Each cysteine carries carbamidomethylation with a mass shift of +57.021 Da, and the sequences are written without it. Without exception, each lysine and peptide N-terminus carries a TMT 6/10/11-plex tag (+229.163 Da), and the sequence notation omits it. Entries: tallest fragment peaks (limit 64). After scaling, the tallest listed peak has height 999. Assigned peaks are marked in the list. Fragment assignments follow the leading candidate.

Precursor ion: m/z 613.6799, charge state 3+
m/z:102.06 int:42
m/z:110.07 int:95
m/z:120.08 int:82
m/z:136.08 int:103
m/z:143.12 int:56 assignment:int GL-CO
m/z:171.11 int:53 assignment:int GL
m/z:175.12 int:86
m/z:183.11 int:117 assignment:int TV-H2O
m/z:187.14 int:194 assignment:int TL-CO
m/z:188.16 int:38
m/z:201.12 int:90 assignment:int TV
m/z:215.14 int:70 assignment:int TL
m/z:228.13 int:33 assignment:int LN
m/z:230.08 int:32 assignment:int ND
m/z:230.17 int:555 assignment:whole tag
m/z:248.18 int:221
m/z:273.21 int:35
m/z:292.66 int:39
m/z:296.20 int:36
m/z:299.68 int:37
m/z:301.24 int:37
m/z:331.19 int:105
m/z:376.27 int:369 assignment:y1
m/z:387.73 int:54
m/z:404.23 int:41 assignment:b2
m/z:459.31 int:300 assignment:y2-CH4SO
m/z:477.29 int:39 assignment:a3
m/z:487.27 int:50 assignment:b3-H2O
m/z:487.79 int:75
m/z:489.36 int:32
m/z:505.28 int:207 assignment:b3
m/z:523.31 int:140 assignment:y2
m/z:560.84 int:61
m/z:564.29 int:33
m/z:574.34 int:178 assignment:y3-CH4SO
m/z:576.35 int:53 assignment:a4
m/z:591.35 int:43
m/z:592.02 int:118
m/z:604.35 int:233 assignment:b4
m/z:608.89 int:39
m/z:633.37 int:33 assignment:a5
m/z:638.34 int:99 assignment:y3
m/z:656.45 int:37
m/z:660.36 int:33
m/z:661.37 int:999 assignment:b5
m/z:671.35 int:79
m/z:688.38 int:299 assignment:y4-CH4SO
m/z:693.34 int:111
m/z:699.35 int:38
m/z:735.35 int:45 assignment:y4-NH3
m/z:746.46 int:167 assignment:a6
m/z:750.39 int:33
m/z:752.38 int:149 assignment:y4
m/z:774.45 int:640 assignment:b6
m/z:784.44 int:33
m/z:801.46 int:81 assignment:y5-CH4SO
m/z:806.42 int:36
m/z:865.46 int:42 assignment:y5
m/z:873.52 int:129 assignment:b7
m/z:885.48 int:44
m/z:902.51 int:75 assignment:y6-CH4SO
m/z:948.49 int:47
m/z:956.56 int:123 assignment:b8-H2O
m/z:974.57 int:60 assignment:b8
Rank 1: SSTVGLVTLNDM(+15.99)K, probability 0.99
Chemical formula: C73[13C]8H141N17[15N]2O26S; Monoisotopic mass: 1838.0225 Da; Precursor error: -2.5 ppm; Share of listed intensity explained: 75%; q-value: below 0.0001; Order not fixed by the main ion series: S1-S2

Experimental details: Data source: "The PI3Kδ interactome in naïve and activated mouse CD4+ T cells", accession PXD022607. This one is from Mus musculus. Conditions of this sample: material: CD4+ T cell blasts; extract: streptavidin affinity purification; mixed: p110δ-AviTag vs control pull-down, unstimulated vs TCR-stimulated. Protease used: trypsin. Spectra were acquired by HCD fragmentation; the instrument was Q Exactive Plus.